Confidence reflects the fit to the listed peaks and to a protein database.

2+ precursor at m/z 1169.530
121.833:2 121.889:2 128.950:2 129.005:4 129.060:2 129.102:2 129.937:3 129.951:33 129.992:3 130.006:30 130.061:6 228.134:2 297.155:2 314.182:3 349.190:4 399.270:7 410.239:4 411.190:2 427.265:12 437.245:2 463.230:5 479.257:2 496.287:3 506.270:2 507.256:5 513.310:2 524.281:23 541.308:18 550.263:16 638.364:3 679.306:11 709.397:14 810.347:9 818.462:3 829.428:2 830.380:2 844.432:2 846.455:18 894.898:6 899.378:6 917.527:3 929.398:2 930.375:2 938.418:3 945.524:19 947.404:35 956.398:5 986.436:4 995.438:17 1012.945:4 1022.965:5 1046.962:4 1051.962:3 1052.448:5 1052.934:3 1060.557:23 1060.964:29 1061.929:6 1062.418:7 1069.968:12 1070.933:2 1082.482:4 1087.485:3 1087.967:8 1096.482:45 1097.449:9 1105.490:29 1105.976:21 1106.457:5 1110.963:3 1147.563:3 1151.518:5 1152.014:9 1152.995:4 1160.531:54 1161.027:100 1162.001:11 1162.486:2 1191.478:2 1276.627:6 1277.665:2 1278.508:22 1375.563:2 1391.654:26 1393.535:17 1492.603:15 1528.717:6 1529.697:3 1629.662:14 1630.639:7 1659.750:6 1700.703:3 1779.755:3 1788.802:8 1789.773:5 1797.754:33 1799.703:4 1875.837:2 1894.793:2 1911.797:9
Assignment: KANINPAHVDSEDHMESNMAK (confidence 0.99)
Chemical formula: C95H152N30O35S2; Matched intensity: 76%; Protein: Elongation factor Ts (tsf, A0A415MTS2); Location: 225-245; Precursor neutral mass: 2337.045 Da; Order not fixed by the main ion series: none
Matched peaks:
- y1-H2O, 129.102
- int NI, 228.134
- b3-NH3, 297.155
- b3, 314.182
- y3, 349.190
- a4, 399.270
- b4-NH3, 410.239
- b4, 427.265
- y4, 463.230
- a5, 513.310
- b5-NH3, 524.281
- b5, 541.308
- y5, 550.263
- b6, 638.364
- y6, 679.306
- b7, 709.397
- y7, 810.347
- a8, 818.462
- b8-NH3, 829.428
- b15 2+, 830.380
- b8, 846.455
- b16 2+, 894.898
- y16 2+, 899.378
- a9, 917.527
- y8-H2O, 929.398
- y8-NH3, 930.375
- b17 2+, 938.418
- b9, 945.524
- y8, 947.404
- y17 2+, 956.398
- b18-H2O 2+, 986.436
- b18 2+, 995.438
- y18 2+, 1012.945
- b19-H2O 2+, 1051.962
- b19-NH3 2+, 1052.448
- b10, 1060.557
- b19 2+, 1060.964
- y19 2+, 1069.968
- b20-H2O 2+, 1087.485
- b20-NH3 2+, 1087.967
- b20 2+, 1096.482
- y20 2+, 1105.490
- prec-H2O 2+, 1160.531
- prec-NH3 2+, 1161.027
- y10, 1191.478
- b12, 1276.627
- y11, 1278.508
- b13, 1391.654
- y12, 1393.535
- y13, 1492.603
- b14, 1528.717
- y14, 1629.662
- b15, 1659.750
- y15, 1700.703
- y16-H2O, 1779.755
- b16, 1788.802
- y16, 1797.754
- b17, 1875.837
- y17, 1911.797

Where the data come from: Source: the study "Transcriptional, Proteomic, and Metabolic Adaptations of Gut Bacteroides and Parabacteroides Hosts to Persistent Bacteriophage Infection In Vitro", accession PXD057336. Peptides were generated by digestion with trypsin. Acquisition details: instrument Orbitrap Exploris 480, fragmentation HCD.